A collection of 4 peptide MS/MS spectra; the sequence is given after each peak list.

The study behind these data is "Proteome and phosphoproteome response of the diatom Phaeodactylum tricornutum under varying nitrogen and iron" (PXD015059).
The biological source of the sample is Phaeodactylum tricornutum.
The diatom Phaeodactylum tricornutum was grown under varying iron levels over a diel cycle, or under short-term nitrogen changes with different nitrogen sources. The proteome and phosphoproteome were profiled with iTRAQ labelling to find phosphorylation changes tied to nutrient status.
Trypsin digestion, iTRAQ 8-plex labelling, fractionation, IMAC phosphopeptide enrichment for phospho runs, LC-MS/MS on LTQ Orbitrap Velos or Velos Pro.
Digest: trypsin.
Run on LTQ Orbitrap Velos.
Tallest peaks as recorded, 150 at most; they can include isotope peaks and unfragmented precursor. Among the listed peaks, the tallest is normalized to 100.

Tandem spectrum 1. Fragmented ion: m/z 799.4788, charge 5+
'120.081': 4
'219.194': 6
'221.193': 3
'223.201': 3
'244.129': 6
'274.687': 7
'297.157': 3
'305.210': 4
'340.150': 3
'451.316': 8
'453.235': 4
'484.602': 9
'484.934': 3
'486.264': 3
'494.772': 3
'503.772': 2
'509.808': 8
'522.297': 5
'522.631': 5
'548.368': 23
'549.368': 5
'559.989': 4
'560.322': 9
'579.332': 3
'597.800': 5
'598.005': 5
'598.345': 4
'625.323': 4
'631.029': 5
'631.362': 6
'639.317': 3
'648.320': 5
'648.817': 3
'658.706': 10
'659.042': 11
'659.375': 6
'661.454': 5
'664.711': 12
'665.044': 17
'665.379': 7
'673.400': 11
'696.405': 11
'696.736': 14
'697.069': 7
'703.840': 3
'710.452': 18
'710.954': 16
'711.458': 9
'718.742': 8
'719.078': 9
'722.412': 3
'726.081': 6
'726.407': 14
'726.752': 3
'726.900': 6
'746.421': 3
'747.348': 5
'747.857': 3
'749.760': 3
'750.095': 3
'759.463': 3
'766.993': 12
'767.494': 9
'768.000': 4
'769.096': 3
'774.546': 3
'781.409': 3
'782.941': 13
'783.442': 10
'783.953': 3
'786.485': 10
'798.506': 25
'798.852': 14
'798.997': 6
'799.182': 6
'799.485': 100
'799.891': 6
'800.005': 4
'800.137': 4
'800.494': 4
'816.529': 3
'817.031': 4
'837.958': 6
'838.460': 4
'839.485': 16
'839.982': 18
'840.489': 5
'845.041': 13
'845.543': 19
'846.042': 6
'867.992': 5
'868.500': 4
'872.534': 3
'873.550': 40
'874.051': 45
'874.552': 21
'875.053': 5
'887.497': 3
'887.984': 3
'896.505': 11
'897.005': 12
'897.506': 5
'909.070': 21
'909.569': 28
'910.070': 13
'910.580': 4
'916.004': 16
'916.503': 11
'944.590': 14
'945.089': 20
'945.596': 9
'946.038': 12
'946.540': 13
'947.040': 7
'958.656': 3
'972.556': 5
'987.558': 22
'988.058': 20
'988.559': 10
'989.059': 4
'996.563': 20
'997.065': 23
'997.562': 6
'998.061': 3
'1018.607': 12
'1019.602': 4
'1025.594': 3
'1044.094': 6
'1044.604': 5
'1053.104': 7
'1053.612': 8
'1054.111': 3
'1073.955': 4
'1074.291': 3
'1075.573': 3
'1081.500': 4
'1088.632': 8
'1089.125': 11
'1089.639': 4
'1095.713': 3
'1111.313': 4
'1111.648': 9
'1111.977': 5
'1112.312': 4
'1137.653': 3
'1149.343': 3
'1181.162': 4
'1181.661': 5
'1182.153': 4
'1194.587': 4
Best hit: [+304.2054]-NDEELNK[+304.2054]LLGGVTIAAGGVLPNIHAILLPK[+304.2054] at M+1
Reliability: confident
PTMs: an iTRAQ 8-plex tag on the N-terminus, an iTRAQ 8-plex tag on K7 and an iTRAQ 8-plex tag on K30
Bonds covered: 20 of 29
Taxon: Phaeodactylum tricornutum
Identified fragments: y14 2+ 13C 874.051; y14 2+ 873.550; y15 2+ 13C 909.569; y2 548.368; b13 2+ 13C 997.065; b13-H2O 2+ 987.558; y14 2+ 13C2 874.552; y15 2+ 909.070; b13 2+ 996.563; b13-H2O 2+ 13C 988.058; y16 2+ 13C 945.089; y13 2+ 13C 845.543; y10 2+ 710.452; b9 2+ 13C 839.982; y10 2+ 13C 710.954; b9 2+ 839.485; y16 2+ 944.590; b7 2+ 726.407; y13 2+ 845.041; b12 2+ 13C 946.540; b8 2+ 782.941; y15 2+ 13C2 910.070; b11 2+ 13C 897.005; b12 2+ 946.038; y11 2+ 766.993; b15 2+ 13C 1089.125; b11 2+ 896.505; b13-H2O 2+ 13C2 988.559; b8 2+ 13C 783.442; b27 3+ 13C 1111.648; y10 2+ 13C2 711.458; y16 2+ 13C2 945.596; y11 2+ 13C 767.494; b14 2+ 13C 1053.612; y1 451.316; b15 2+ 1088.632; y2 2+ 274.687; b14 2+ 1053.104; b12 2+ 13C2 947.040; b13 2+ 13C2 997.562; b14-H2O 2+ 1044.094; y13 2+ 13C2 846.042; y14 2+ 13C3 875.053; b14-H2O 2+ 13C 1044.604; b18 2+ 13C 1181.661; b27 3+ 13C2 1111.977; b10 2+ 867.992; b11 2+ 13C2 897.506; b9 2+ 13C2 840.489; y2 13C 549.368; y3 661.454; b27 3+ 1111.313; y11 2+ 13C2 768.000; b13-H2O 2+ 13C3 989.059; b27 3+ 13C3 1112.312; b18 2+ 1181.162; y12 2+ 13C 817.031; b10 2+ 13C 868.500; b18 2+ 13C2 1182.153; cleaved tag 305.210; y6 958.656; b11-H2O 2+ 887.497; b14 2+ 13C2 1054.111; b13 2+ 13C3 998.061; y7 1095.713; b11-NH3 2+ 887.984; y4 774.546; y12 2+ 816.529

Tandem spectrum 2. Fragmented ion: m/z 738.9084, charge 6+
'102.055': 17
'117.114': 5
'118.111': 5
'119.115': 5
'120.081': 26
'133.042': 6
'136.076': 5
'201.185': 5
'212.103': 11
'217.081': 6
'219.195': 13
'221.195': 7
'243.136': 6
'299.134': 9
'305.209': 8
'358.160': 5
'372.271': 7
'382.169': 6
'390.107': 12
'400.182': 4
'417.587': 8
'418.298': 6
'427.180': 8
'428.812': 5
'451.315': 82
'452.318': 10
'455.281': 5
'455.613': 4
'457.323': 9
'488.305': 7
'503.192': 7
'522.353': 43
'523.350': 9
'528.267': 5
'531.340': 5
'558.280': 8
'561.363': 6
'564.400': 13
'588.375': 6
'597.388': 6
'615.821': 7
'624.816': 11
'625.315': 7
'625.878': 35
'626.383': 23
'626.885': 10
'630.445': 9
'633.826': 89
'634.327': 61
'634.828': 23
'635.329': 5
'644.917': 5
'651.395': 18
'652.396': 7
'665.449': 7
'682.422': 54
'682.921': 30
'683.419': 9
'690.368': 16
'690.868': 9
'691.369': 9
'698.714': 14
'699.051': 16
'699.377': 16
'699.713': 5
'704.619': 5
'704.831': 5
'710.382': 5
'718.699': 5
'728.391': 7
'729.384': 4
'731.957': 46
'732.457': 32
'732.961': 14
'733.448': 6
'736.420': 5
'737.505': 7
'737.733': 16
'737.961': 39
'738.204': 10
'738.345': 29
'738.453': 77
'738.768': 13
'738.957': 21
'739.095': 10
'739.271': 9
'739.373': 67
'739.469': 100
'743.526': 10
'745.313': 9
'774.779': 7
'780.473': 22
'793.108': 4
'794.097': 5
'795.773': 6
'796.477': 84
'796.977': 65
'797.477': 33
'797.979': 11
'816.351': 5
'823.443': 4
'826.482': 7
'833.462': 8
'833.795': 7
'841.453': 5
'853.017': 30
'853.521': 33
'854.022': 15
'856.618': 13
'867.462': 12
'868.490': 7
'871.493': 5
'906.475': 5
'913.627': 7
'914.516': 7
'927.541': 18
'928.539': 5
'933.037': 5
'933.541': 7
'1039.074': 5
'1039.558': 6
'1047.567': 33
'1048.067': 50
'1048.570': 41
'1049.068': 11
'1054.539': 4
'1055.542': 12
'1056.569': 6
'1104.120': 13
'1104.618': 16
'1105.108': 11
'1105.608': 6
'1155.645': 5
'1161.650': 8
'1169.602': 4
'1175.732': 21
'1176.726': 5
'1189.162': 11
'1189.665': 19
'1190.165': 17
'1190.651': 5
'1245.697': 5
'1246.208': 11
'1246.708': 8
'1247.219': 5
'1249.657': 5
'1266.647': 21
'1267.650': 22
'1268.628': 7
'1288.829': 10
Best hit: [+304.2054]-AK[+304.2054]IEAELVEIC[+57.0215]NDILGIIEDSLIPNSTSEEAK[+304.2054] at M+2
Reliability: confident
PTMs: an iTRAQ 8-plex tag on the N-terminus, an iTRAQ 8-plex tag on K2, carbamidomethylation on C11 and an iTRAQ 8-plex tag on K32
Bonds covered: 19 of 31
Taxon: Phaeodactylum tricornutum
Identified fragments: y9 2+ 633.826; b9 2+ 796.477; y1 451.315; b9 2+ 13C 796.977; y9 2+ 13C 634.327; b7 2+ 682.422; b13 2+ 13C 1048.067; b8 2+ 731.957; y2 522.353; b13 2+ 13C2 1048.570; b6 2+ 625.878; b9 2+ 13C2 797.477; b10 2+ 13C 853.521; b13 2+ 1047.567; b8 2+ 13C 732.457; b7 2+ 13C 682.921; b10 2+ 853.017; y9 2+ 13C2 634.828; b6 2+ 13C 626.383; y9 13C 1267.650; y9 1266.647; b16 2+ 13C 1189.665; y3 651.395; Imm-E 102.055; b16 2+ 13C2 1190.165; b14 2+ 13C 1104.618; y10 2+ 690.368; b10 2+ 13C2 854.022; b8 2+ 13C2 732.961; b14 2+ 1104.120; internal C[+57.0215]ND 390.107; y5 867.462; y7 1055.542; y9-H2O 2+ 624.816; internal PN 212.103; b9 2+ 13C3 797.979; b13 2+ 13C3 1049.068; b16 2+ 1189.162; b17 2+ 13C 1246.208; b6 2+ 13C2 626.885; y1 13C 452.318; b7 2+ 13C2 683.419; y10 2+ 13C 690.868; internal PNS 299.134; y10 2+ 13C2 691.369; cleaved tag 305.209; b17 2+ 13C2 1246.708; y3 13C 652.396; y9-H2O 2+ 13C 625.315; internal IC[+57.0215]ND 503.192; b11 2+ 13C 933.541; Imm-C(cam) 133.042; b5 2+ 561.363; internal SE 217.081; tag reporter 119.115; b17 2+ 13C3 1247.219; b11 2+ 933.037; b17 2+ 1245.697; internal IED 358.160; y9 2+ 13C3 635.329; tag reporter 117.114; tag reporter 118.111; y8 1169.602; internal PNST 400.182

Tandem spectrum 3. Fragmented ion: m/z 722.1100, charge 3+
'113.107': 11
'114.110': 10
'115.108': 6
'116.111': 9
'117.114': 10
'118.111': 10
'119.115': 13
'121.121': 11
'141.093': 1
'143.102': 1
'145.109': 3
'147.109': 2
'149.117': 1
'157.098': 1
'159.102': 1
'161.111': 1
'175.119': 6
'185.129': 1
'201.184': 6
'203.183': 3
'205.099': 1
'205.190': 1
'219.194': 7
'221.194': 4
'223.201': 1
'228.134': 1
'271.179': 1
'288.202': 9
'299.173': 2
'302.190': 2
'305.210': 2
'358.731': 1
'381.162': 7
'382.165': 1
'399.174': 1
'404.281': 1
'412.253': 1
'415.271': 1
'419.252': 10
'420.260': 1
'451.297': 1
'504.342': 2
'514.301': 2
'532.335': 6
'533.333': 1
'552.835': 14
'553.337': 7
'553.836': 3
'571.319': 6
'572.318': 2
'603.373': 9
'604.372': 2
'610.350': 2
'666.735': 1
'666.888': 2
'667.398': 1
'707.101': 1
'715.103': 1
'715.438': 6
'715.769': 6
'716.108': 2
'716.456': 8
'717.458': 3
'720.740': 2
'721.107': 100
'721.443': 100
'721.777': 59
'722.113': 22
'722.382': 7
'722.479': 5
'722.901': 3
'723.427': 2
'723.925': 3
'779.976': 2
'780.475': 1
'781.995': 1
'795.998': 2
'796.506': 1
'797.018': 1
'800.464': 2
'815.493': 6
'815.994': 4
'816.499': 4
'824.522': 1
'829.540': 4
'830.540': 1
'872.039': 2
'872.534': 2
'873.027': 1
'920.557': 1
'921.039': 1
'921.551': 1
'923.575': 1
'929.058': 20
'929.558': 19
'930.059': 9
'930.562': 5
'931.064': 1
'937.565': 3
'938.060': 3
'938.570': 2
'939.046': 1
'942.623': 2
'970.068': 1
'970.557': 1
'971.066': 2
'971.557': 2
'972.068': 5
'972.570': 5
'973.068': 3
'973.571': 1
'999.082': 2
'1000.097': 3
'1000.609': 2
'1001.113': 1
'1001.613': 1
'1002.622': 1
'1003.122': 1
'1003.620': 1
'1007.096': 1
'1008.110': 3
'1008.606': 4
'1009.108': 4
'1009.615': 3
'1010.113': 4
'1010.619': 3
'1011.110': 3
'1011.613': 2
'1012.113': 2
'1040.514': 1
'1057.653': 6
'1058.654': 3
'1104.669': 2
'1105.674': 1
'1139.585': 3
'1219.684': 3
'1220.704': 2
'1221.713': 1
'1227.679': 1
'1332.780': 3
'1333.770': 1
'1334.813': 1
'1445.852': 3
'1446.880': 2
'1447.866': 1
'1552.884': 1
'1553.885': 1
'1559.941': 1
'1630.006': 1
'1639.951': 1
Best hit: [+304.2054]-NIAILLDTK[+304.2054]GPEIR at M+3
Reliability: confident
PTMs: an iTRAQ 8-plex tag on the N-terminus and an iTRAQ 8-plex tag on K9
Bonds covered: 11 of 13
Taxon: Phaeodactylum tricornutum
Identified fragments: precursor 3+ 721.107; precursor 3+ 13C 721.443; precursor 3+ 13C2 721.777; precursor 3+ 13C3 722.113; b12-NH3 2+ 929.058; b12-NH3 2+ 13C 929.558; y7 2+ 552.835; tag reporter 119.115; tag reporter 113.107; tag reporter 121.121; tag reporter 117.114; tag reporter 118.111; tag reporter 114.110; b1 419.252; tag reporter 116.111; y2 288.202; b12-NH3 2+ 13C2 930.059; b3 603.373; b4 716.456; y7 2+ 13C 553.337; y5 571.319; precursor-NH3 3+ 715.438; y12 2+ 815.493; tag reporter 115.108; b2 532.335; precursor-NH3 3+ 13C 715.769; b7 1057.653; y1 175.119; b12-NH3 2+ 13C3 930.562; y12 2+ 13C 815.994; b5 829.540; y12 2+ 13C2 816.499; b4 13C 717.458; b12 2+ 937.565; b12 2+ 13C 938.060; b7 13C 1058.654; y7 2+ 13C2 553.836; y8 1219.684; y10 1445.852; y9 1332.780; y9 2+ 666.888; y5 13C 572.318; b3 13C 604.372; cleaved tag 305.210; y11 2+ 779.976; precursor-NH3 3+ 13C2 716.108; y13 2+ 872.039; y13 2+ 13C 872.534; b9 2+ 795.998; y8 2+ 610.350; y7 1104.669; b6 942.623; a2 504.342; y4 514.301; b12 2+ 13C2 938.570; b10 2+ 824.522; precursor-H2O 3+ 715.103; b9 2+ 13C 796.506; y7 13C 1105.674; y11 2+ 13C 780.475; b5 13C 830.540; internal IA 185.129; y12 1630.006; y2-NH3 271.179

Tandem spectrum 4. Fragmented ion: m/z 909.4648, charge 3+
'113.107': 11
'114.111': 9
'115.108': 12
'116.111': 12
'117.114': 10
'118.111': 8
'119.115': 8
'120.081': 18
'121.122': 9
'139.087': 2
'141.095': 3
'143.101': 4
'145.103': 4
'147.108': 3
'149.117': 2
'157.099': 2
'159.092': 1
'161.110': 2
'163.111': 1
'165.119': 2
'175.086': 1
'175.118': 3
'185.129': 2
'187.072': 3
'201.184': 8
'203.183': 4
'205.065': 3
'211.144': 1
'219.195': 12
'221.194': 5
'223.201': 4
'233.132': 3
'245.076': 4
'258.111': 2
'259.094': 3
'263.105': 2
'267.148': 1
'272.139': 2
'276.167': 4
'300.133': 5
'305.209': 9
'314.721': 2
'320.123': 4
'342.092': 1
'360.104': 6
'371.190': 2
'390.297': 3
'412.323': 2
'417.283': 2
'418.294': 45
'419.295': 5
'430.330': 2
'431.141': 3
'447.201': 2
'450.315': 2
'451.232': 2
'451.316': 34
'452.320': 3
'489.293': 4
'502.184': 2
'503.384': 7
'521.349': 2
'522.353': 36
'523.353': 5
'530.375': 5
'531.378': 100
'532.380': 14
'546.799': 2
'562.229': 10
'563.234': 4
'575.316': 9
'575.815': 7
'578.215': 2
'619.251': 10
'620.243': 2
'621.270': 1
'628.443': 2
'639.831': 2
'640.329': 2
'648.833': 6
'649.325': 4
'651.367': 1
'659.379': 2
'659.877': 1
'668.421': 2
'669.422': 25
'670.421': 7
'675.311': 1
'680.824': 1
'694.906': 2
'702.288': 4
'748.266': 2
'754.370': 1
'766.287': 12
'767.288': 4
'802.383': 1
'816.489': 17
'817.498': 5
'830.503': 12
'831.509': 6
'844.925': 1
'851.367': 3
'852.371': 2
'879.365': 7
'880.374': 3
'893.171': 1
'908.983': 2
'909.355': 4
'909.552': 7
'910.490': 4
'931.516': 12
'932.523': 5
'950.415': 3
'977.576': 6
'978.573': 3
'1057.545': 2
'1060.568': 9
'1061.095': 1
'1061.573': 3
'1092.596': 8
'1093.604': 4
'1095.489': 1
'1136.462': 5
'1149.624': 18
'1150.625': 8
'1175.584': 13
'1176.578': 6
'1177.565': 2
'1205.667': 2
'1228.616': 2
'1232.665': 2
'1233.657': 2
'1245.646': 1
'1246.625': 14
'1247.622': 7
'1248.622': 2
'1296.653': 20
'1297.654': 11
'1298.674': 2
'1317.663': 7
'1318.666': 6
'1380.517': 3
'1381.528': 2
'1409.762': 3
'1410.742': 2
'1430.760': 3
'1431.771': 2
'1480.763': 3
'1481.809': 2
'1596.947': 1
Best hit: [+304.2054]-LLPW[+15.9949]FDGM[+15.9949]LAADEDFFAK[+304.2054]
Reliability: probable
PTMs: an iTRAQ 8-plex tag on the N-terminus, oxidation on W4, oxidation on M8 and an iTRAQ 8-plex tag on K18
Bonds covered: 17 of 17
Taxon: Phaeodactylum tricornutum
Identified fragments: b2 531.378; b1 418.294; y2 522.353; y1 451.316; y3 669.422; b8 1296.653; b7 1149.624; y4 816.489; b2 13C 532.380; y8 1246.625; y7 1175.584; b4 830.503; internal PW[+15.9949]FDGM[+15.9949] 766.287; y5 931.516; tag reporter 115.108; tag reporter 116.111; b8 13C 1297.654; tag reporter 113.107; tag reporter 117.114; internal PW[+15.9949]FDG 619.251; internal PW[+15.9949]FD 562.229; tag reporter 114.111; tag reporter 121.122; cleaved tag 305.209; y6 1060.568; b6 1092.596; b7 13C 1150.625; tag reporter 119.115; tag reporter 118.111; y8 13C 1247.622; y9 1317.663; a2 503.384; y3 13C 670.421; y9 13C 1318.666; internal DED 360.104; b5 977.576; y7 13C 1176.578; b4 13C 831.509; b1 13C 419.295; y4 13C 817.498; y2 13C 523.353; internal PW[+15.9949] 300.133; y5 13C 932.523; internal FDG 320.123; internal DE 245.076; internal PW[+15.9949]FDGM[+15.9949] 13C 767.288; b6 13C 1093.604; internal PW[+15.9949]FD 13C 563.234; b10 1480.763; b9 1409.762; internal ADED 431.141; internal GM[+15.9949] 205.065; a1 390.297; y1 13C 452.320; y6 13C 1061.573; b5 13C 978.573; internal AD 187.072; y10 1430.760; y8 13C2 1248.622; internal PW[+15.9949]-CO 272.139; internal LA 185.129; internal PW[+15.9949]F 447.201; y10 13C 1431.771; b8-CH4SO 1232.665; b3 628.443; y8-H2O 1228.616; internal LAAD 371.190; internal DED-H2O 342.092; internal LP 211.144; Imm-W 159.092